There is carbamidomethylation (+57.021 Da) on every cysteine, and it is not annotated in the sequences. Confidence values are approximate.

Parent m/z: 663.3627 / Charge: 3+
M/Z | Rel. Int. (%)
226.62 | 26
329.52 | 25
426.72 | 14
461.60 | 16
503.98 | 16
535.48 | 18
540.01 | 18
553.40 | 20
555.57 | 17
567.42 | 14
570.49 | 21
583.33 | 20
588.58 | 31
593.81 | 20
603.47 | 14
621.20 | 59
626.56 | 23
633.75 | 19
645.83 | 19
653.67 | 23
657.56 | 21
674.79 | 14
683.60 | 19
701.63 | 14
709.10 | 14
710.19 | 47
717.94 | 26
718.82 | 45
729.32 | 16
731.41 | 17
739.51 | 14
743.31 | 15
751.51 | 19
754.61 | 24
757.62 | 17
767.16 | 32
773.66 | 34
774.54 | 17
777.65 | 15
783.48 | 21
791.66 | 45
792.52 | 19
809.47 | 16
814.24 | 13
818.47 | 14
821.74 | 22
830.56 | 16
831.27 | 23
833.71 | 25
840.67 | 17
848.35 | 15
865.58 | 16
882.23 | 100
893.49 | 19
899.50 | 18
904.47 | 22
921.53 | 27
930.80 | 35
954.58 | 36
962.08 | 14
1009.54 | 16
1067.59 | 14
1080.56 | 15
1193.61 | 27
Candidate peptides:
1. KPPPDEKEIAEALKIFY (confidence 99%)
Formula: C94H146N20O27 | Calculated mass: 1987.0666 Da | Precursor mass error: -0.2 ppm | Share of listed intensity explained: 38% | Cleavages seen: 11 of 16 | Protein: glutathione transferase (LOC110071524, A0ABM5GG55) | Organism: Pogona vitticeps
What each peak is: y15^2+ = 882.23; b13^2+ = 710.19; y8 = 954.58; y16^2+ = 930.80; y15^3+ = 588.58; b8 = 921.53; y14^2+ = 833.71; y6 = 754.61; b12^2+ = 653.67; b15-H2O^2+ = 821.74; b16^2+ = 904.47; precursor-H2O^3+ = 657.56; y4 = 570.49; b10^2+ or y4-NH3 = 553.40; y5 = 683.60; b5 = 535.48; b8^2+ = 461.60; y7-H2O = 865.58; b15^2+ = 830.56; y9 = 1067.59

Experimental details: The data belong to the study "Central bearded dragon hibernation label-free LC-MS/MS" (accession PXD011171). The sample was prepared from Pogona vitticeps. The peptides result from digestion with trypsin. Run on Orbitrap Fusion Lumos. Low-resolution MS/MS; allow 0.5 m/z on fragment masses.